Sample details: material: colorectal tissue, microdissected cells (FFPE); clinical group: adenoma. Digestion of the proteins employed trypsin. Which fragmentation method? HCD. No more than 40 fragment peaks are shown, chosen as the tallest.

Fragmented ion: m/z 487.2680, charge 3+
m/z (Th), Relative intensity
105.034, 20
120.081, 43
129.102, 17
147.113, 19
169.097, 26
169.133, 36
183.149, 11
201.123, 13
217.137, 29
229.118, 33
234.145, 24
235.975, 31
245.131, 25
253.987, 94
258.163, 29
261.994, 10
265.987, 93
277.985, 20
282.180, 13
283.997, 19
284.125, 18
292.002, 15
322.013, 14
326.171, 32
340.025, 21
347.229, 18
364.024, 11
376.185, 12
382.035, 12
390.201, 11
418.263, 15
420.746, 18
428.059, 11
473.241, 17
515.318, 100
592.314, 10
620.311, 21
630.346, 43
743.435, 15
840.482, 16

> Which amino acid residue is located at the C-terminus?
The residue is lysine (K).

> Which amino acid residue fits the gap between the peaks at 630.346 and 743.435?
They sit 113.089 apart, and that matches leucine or isoleucine (L/I) (residue mass 113.084).

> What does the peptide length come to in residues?
Peptide length = 13 residues.

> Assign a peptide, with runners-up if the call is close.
{"LMVEFPLDPALSK": "confident"}

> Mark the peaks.
m/z 120.081: imm(F)
m/z 129.102: y(1)-H2O+
m/z 147.113: y(1)+
m/z 169.097: int(PA)
m/z 201.123: y(4)-NH3++
m/z 217.137: a(2)+
m/z 229.118: int(VE)
m/z 234.145: y(2)+
m/z 245.131: b(2)+
m/z 258.163: y(5)++
m/z 282.180: int(PAL)
m/z 284.125: int(DPA)
m/z 326.171: int(PLD)
m/z 347.229: y(3)+
m/z 376.185: int(VEF)
m/z 418.263: y(4)+
m/z 420.746: y(8)++
m/z 473.241: b(4)+
m/z 515.318: y(5)+
m/z 592.314: a(5)+
m/z 620.311: b(5)+
m/z 630.346: y(6)+
m/z 743.435: y(7)+
m/z 840.482: y(8)+